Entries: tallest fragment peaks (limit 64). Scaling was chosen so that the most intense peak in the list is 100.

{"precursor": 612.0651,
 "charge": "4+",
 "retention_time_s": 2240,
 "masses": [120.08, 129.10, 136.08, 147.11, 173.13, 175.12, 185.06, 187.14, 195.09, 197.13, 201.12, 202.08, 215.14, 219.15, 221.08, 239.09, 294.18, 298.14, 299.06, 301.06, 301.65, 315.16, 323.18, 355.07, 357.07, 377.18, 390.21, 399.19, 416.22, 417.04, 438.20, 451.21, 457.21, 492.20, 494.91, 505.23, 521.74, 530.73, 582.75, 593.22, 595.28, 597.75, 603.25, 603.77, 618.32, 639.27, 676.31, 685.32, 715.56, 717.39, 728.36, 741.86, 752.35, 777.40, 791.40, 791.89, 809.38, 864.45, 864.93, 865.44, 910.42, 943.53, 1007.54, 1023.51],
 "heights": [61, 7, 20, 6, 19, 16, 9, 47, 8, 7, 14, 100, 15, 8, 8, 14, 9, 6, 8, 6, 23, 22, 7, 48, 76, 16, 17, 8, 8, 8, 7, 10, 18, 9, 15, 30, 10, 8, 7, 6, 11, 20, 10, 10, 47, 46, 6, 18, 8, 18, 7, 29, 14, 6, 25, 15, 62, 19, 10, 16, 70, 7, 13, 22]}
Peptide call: HGKPEC(cam)PVHPTELVFVLDQSR
Posterior probability: 99%
Modifications: carbamidomethylation on C6
Formula: C108H169N31O32S
Explained intensity: 30%
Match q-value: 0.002
From protein: Collagen alpha-6(VI) chain (Col6a6, Q8C6K9)
Residues whose order the peaks leave open: H1-G2, P4-H9, P10-E12, Q19-S20
Labelled peaks:
120.08 → immonium F
175.12 → y1
195.09 → b2
323.18 → b3
390.21 → y3
457.21 → b12³⁺
494.91 → b13³⁺
505.23 → y4
521.74 → b9²⁺
618.32 → y5
676.31 → b12-H2O²⁺
685.32 → b12²⁺
717.39 → y6
741.86 → b13²⁺
791.40 → b14²⁺
864.45 → y7
864.93 → b15²⁺
865.44 → b15²⁺ 13C

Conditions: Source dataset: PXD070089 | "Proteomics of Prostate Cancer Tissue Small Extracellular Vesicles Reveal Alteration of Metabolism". The sample derives from Mus musculus. Experimental condition: material: prostate tissue small extracellular vesicles; extract: ultracentrifugation with iodixanol density cushion. The digest was prepared with trypsin. Fragmentation by HCD; spectra measured on Q Exactive HF.